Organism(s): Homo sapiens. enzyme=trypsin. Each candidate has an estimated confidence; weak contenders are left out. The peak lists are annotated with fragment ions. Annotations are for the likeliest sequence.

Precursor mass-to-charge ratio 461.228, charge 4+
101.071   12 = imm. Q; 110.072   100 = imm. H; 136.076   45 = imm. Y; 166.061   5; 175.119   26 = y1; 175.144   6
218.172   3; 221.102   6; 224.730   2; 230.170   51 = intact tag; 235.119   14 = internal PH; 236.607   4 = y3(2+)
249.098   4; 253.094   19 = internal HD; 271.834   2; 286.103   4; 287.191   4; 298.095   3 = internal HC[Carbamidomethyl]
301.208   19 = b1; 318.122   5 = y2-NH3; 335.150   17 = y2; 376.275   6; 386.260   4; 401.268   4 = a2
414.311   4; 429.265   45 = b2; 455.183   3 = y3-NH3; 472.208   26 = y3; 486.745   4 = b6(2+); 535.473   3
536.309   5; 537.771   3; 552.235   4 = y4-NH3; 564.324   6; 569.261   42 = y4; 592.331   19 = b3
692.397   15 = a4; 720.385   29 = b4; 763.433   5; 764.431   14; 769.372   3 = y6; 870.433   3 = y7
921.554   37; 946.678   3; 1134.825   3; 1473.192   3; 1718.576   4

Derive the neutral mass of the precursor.
A neutral mass of 1840.883 Da follows from (m/z − 1.00728) × 4.

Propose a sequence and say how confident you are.
1) [TMT6plex]-AQYQHDTSLPHC[Carbamidomethyl]R [0.99]